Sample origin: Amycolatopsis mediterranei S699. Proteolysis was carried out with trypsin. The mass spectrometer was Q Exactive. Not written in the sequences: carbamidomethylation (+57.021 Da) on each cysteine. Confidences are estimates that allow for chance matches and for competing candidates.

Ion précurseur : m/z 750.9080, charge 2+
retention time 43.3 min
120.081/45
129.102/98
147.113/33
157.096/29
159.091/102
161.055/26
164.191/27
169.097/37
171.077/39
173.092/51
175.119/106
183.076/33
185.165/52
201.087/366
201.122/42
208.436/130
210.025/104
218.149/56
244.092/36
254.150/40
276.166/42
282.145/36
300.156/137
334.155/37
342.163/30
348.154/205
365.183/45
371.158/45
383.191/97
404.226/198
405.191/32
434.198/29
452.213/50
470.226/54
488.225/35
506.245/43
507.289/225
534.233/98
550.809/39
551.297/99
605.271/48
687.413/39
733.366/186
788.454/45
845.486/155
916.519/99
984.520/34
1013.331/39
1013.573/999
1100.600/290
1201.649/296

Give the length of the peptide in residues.
The peptide has 15 residues.

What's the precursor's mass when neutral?
1499.801 Da = 2 × (m/z − 1.00728).

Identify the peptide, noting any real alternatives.
EAVTSPAGTTINAIR
Assignment confidence: 99%
Close rivals: n/a

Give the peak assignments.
[(169.10, "internal PA"), (173.09, "a2+"), (175.12, "y1+"), (183.08, "b2-H2O+"), (201.09, "b2+"), (201.12, "internal VT"), (282.15, "b3-H2O+"), (300.16, "b3+"), (383.19, "b4-H2O+"), (470.23, "b5-H2O+"), (507.29, "y10++"), (550.81, "y11++"), (687.41, "y6+"), (788.45, "y7+"), (845.49, "y8+"), (916.52, "y9+"), (1013.57, "y10+"), (1100.60, "y11+"), (1201.65, "y12+")]

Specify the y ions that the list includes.
y1, y6, y7, y8, y9, y10, y11 and y12.

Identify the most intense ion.
The ion at m/z 1013.573 is y10+, corresponding to the last 10 residues (PAGTTINAIR), charge 1+.

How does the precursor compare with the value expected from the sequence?
Expected m/z 750.9045; deviation +4.7 ppm.